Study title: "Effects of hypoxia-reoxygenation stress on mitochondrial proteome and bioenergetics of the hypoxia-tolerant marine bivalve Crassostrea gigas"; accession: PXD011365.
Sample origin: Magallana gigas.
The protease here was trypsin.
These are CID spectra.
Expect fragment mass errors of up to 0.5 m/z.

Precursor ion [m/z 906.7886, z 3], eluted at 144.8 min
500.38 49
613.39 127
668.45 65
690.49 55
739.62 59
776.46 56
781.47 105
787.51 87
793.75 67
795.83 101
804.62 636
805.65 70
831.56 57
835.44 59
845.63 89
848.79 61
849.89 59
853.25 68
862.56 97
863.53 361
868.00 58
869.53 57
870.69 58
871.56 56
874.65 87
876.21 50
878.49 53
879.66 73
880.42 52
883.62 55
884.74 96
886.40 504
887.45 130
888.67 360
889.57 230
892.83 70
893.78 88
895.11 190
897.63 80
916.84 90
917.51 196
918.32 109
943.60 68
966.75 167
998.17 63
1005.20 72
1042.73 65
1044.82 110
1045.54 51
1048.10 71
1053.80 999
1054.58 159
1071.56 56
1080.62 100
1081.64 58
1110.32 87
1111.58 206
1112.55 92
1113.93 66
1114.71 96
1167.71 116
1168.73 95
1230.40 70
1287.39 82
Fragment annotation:
* 500.38 = b5
* 613.39 = b6
* 690.49 = y6
* 776.46 = b15++
* 787.51 = b7 or y7-NH3
* 804.62 = y14++
* 886.40 = b8
* 887.45 = b8 M+1
* 888.67 = y16++
* 916.84 = y17++
* 917.51 = y8
* 918.32 = y8 M+1
* 943.60 = b9
* 966.75 = y18++
* 1053.80 = y19++
* 1071.56 = b20-H2O++
* 1080.62 = y9
* 1081.64 = y9 M+1
* 1110.32 = y20++
* 1111.58 = b11
* 1112.55 = b11 M+1
* 1167.71 = y10
* 1168.73 = y10 M+1
Proposed peptide: LADEAIC(+71.04)VGPAPTNQSYLNMDAILK, toss-up
Measured neutral mass: 2717.344 Da